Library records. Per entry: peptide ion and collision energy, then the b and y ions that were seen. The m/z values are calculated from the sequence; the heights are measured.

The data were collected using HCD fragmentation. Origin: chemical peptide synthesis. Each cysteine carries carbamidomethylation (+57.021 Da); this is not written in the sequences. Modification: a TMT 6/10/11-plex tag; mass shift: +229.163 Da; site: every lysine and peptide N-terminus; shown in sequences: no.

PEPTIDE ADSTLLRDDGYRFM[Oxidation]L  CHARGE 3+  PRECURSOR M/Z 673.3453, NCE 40
132.102	130	y1
279.137	60	y2
301.207	210	b1
416.234	819	b2
426.206	20	y3
493.795	170	b7(2+)
503.266	310	b3
551.309	280	b8(2+)
582.307	20	y4
604.314	999	b4
608.822	829	b9(2+)
637.333	430	b10(2+)
717.398	579	b5
718.865	300	b11(2+)
745.370	20	y5
801.901	20	y13(2+)
802.392	100	y6
830.482	110	b6
859.414	70	y14(2+)
917.419	20	y7
1032.446	10	y8

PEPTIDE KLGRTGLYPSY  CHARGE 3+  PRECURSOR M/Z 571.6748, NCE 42
182.081	590	y1
269.113	639	y2
294.218	147	b1(2+)
350.760	82	b2(2+)
366.166	573	y3
379.270	98	b3(2+)
457.321	147	b4(2+)
507.845	65	b5(2+)
529.229	33	y4
536.356	688	b6(2+)
587.428	98	b1
592.898	999	b7(2+)
674.429	377	b8(2+)
700.512	16	b2
722.956	33	b9(2+)
1071.704	16	b6
1126.589	33	y10
1184.788	49	b7

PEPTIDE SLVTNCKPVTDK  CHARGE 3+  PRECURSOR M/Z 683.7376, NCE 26
376.276	500	y1
529.355	100	b3
592.350	100	y3
631.371	999	b7(2+)
653.384	100	y7(2+)
729.431	200	b9(2+)
760.929	200	y9(2+)
788.472	500	y5
810.463	200	y10(2+)
837.468	799	b11(2+)
867.005	100	y11(2+)

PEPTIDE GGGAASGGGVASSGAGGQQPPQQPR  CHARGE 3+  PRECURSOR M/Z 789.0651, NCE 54
175.119	300	y1
272.172	400	y2
287.192	120	b1
313.174	30	y5(2+)
344.213	100	b2
361.701	30	y6(2+)
400.230	100	y3
401.235	390	b3
472.272	879	b4
528.289	100	y4
543.309	599	b5
625.342	260	y5
630.341	270	b6
687.362	230	b7
722.394	380	y6
744.384	460	b8
801.405	999	b9
850.453	30	y7
900.474	110	b10
971.511	30	b11
1035.533	20	y9
1092.554	40	y10

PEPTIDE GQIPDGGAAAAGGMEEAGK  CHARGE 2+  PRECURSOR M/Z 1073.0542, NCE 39
287.192	160	b1
376.276	160	y1
415.250	999	b2
433.297	220	y2
504.334	160	y3
528.334	490	b3
633.377	110	y4
740.414	270	b5
762.419	50	y5
854.457	50	b7
925.494	60	b8
950.481	60	y7
996.531	80	b9
1007.503	170	y8
1067.568	40	b10
1078.540	160	y9
1138.605	40	b11
1149.577	60	y10
1220.614	70	y11
1348.673	60	y13
1405.694	100	y14
1617.774	80	y16